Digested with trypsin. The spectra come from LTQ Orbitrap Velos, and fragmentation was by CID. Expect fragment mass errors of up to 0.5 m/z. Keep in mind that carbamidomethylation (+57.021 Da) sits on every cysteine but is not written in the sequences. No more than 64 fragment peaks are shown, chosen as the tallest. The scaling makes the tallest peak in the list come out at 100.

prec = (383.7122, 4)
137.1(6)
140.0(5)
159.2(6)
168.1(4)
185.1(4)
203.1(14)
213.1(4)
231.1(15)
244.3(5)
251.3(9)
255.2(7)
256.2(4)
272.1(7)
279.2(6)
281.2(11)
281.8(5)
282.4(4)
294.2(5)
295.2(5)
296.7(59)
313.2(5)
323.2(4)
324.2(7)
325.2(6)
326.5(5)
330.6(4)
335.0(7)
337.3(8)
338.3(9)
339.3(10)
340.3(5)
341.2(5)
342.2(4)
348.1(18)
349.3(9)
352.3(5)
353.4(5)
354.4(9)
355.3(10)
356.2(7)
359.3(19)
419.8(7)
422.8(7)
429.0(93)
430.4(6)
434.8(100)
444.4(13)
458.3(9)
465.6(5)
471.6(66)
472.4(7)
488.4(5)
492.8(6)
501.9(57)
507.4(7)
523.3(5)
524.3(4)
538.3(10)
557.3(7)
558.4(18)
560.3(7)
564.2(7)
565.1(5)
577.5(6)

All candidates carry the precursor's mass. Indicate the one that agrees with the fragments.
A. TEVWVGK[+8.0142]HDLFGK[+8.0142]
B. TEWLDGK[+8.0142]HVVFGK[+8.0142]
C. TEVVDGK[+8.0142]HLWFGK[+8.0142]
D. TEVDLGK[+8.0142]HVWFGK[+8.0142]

Selected: B, TEWLDGK[+8.0142]HVVFGK[+8.0142]. Matching b and y ions: 9 for A, 15 for B, 5 for C and 8 for D.

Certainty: 99%
Annotation: {"imm W": 159.2, "a2": 203.1, "b2": 231.1, "y8^3+": 296.7, "y6^2+": 348.1, "y3": 359.3, "y11^3+": 434.8, "y8^2+": 444.4, "y4": 458.3, "y9^2+": 501.9, "b9^2+": 538.3, "y5": 557.3, "y10^2+": 558.4}